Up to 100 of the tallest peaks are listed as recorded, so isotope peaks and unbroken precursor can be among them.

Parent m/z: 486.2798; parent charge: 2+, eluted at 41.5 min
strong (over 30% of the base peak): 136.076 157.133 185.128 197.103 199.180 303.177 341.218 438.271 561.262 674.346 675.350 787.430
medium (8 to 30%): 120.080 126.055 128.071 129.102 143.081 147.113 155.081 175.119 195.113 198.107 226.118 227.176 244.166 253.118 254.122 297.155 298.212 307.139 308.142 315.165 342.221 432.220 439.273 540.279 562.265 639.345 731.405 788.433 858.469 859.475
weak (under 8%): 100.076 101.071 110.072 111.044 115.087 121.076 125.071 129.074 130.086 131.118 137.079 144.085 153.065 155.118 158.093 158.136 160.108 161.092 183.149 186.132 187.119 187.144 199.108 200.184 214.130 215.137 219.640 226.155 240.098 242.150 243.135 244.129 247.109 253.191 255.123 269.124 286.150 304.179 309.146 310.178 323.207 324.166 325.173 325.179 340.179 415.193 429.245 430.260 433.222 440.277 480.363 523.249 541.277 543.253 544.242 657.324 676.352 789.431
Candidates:
#1 LAIIEEQR, probability 0.99
Modified residues: none; Monoisotopic mass: 970.5447 Da; Bond coverage: 7 of 7; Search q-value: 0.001; From protein: Arginine and glutamate-rich protein 1 (Arglu1, Q9VL63); Location: 240-247; Organism: Drosophila melanogaster; Measured neutral mass: 970.545 Da
Peak identities: [(101.07, "Imm-Q"), (157.13, "a2+"), (158.09, "y1-NH3+"), (158.14, "a2+ isotope"), (175.12, "y1+"), (185.13, "b2+"), (186.13, "b2+ isotope"), (199.18, "int. II-CO"), (200.18, "int. II-CO isotope"), (215.14, "int. IE-CO"), (227.18, "int. II"), (243.14, "int. IE"), (286.15, "y2-NH3+"), (298.21, "b3+"), (303.18, "y2+"), (304.18, "y2+ isotope"), (415.19, "y3-NH3+"), (432.22, "y3+"), (433.22, "y3+ isotope"), (543.25, "y4-H2O+"), (561.26, "y4+"), (562.27, "y4+ isotope"), (657.32, "y5-NH3+"), (674.35, "y5+"), (675.35, "y5+ isotope"), (676.35, "y5+ 2nd isotope"), (787.43, "y6+"), (788.43, "y6+ isotope"), (789.43, "y6+ 2nd isotope"), (858.47, "y7+"), (859.48, "y7+ isotope")]

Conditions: The sample analysed here came from Drosophila melanogaster. Protein cleavage by trypsin. Run on Q Exactive, fragmented with HCD.